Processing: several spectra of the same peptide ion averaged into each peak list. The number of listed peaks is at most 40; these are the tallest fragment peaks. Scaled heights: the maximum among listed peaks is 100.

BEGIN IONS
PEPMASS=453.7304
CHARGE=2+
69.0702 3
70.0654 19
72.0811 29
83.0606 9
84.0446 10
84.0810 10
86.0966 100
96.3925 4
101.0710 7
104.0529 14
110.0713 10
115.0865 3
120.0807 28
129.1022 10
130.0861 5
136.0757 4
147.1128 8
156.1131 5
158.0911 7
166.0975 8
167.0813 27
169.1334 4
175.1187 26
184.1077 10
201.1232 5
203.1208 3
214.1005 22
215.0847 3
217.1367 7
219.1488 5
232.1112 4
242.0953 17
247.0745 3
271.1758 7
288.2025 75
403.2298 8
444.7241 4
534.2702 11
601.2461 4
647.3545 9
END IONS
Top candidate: QMIMDLR
ID confidence: 0.99
Other contenders: none
PTMs: none | Chemical formula: C37H67N11O11S2 | Theoretical neutral mass: 905.4463 Da | Matched intensity: 56% | Bonds covered: 5 of 6
Fragment ions: [(84.0446, "imm(Q-NH3)"), (86.0966, "imm(L/I)"), (101.0710, "a1+"), (104.0529, "imm(M)"), (158.0911, "y1-NH3+"), (175.1187, "y1+"), (232.1112, "a2+"), (242.0953, "b2-H2O+"), (247.0745, "internal MD"), (271.1758, "y2-NH3+"), (288.2025, "y2+"), (403.2298, "y3+"), (444.7241, "prec-H2O++"), (534.2702, "y4+"), (601.2461, "b5-H2O+"), (647.3545, "y5+")]

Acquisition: Derived from Escherichia coli. The technique used to fragment the peptides was HCD.